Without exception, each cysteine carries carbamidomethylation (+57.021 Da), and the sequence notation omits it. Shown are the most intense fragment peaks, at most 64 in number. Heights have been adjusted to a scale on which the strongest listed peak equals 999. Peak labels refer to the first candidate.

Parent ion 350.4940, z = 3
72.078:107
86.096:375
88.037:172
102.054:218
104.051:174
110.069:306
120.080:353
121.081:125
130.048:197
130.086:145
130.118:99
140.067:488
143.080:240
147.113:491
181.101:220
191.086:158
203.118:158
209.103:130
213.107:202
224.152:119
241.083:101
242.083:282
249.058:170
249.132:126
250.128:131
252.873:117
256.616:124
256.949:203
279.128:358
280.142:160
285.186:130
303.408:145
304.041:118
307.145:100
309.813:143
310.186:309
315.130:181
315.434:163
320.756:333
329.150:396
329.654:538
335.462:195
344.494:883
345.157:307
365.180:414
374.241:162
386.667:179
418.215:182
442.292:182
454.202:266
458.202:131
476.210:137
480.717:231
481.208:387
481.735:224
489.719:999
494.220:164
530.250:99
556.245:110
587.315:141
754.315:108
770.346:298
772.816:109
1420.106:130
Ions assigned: 102.05 is Imm-E, 104.05 is Imm-M, 110.07 is Imm-H, 120.08 is Imm-F, 130.09 is y(1)-NH3, 143.08 is b(2), 147.11 is y(1), 209.10 is AH internal, 280.14 is b(3), 344.49 is precursor-H2O³⁺, 365.18 is y(3), 386.67 is b(7)²⁺, 454.20 is y(7)²⁺, 476.21 is y(4)-H2O, 480.72 is y(8)-H2O²⁺, 481.21 is y(8)-NH3²⁺, 489.72 is y(8)²⁺, 494.22 is y(4), 556.25 is b(5), 754.32 is b(7)-H2O, 770.35 is y(6)
Proposed peptide: AAHFEESMK
Probability correct: 99%
Modified residues: none | Chemical formula: C45H68N12O15S | Calculated monoisotopic mass: 1048.4648 Da | Mass error: -4.4 ppm | Intensity explained: 43% | Bonds covered: 7 of 8 | Precursor neutral mass: 1048.460 Da

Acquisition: Sample source (organism): Morus alba. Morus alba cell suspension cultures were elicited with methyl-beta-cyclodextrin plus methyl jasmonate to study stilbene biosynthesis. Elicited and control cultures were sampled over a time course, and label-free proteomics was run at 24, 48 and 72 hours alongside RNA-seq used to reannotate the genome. Experimental condition: material: suspension culture cells; extract: total protein, phenol extraction, tryptic digest. Proteins were proteolysed with trypsin. Data were collected with CID fragmentation on 6550 iFunnel Q-TOF LC/MS.